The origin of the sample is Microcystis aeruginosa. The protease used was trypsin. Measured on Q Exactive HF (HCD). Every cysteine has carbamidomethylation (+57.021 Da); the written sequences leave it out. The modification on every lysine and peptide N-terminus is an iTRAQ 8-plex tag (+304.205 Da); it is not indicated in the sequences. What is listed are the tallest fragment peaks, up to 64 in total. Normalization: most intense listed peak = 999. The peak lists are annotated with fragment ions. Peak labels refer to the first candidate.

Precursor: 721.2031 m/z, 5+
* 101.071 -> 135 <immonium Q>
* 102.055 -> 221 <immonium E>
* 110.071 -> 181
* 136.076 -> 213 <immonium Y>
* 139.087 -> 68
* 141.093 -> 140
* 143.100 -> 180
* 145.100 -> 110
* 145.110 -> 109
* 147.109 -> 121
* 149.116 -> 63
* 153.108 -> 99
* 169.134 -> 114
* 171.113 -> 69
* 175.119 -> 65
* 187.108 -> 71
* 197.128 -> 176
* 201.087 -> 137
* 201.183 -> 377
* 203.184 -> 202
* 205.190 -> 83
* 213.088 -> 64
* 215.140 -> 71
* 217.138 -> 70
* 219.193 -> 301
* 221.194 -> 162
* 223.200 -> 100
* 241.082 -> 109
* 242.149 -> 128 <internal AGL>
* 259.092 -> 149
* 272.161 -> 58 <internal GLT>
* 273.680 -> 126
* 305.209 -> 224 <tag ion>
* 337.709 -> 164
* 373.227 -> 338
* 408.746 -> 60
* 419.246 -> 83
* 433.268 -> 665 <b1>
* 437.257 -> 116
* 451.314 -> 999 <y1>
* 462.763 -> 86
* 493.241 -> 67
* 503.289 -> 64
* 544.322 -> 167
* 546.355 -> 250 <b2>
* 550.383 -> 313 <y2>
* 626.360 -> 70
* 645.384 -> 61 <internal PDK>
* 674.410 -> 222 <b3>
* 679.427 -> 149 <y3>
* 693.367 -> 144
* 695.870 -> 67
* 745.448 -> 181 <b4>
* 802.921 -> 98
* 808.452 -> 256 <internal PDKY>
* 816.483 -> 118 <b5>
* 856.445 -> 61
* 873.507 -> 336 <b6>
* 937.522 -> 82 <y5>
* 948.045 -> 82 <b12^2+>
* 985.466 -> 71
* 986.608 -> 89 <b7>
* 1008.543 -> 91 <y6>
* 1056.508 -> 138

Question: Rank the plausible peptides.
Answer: QLQAAGLTPDKYPVMSVSVAEEEVK [firm, 99%]

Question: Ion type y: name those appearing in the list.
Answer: y1, y2, y3, y5 and y6.

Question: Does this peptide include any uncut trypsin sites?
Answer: 1, C-terminal to K11.

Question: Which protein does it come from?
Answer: ABC-type urea transport system substrate-binding protein (MAE_06220, B0JPD3), residues 260 to 284.